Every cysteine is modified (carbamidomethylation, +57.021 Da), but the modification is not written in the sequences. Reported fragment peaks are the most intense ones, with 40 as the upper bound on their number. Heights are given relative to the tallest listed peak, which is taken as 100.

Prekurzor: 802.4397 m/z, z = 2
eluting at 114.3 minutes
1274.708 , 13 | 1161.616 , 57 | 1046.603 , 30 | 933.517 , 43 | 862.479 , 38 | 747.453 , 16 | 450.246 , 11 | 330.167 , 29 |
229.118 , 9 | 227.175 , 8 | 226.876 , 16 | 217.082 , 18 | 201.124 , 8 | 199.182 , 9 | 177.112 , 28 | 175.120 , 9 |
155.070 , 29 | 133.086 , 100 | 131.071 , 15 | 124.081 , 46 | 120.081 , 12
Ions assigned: 175.120 is y1 +R, 450.246 is y4 +GAF, 747.453 is y7 +AIL, 862.479 is y8 +D, 933.517 is y9 +A, 1046.603 is y10 +L, 1161.616 is y11 +D, 1274.708 is y12 +I, 217.082 is b2 +TD, 330.167 is b3 +I, 199.182 is II-CO internal, 201.124 is DI-CO internal, 227.175 is II internal, 229.118 is DI internal, 120.081 is immonium F
Matches:
  TDIIDLADAILGAFR (firm)
PTMs: none
Theoretical neutral mass: 1602.8617 Da
Mass error: +1.9 ppm
Explained intensity: 57%
Protein match: E3 ubiquitin-protein ligase listerin (A0A3Q7I1H7)
Neutral mass: 1602.865 Da
Order taken from the database: T1-D2, A9-L11, G12-F14

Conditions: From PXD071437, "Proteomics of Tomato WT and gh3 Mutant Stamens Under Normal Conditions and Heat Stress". Organism(s): Solanum lycopersicum. The sample: strain: Micro-Tom; material: stamens from 10 mm floral buds. Proteins were proteolysed with trypsin. MS instrument: Q Exactive.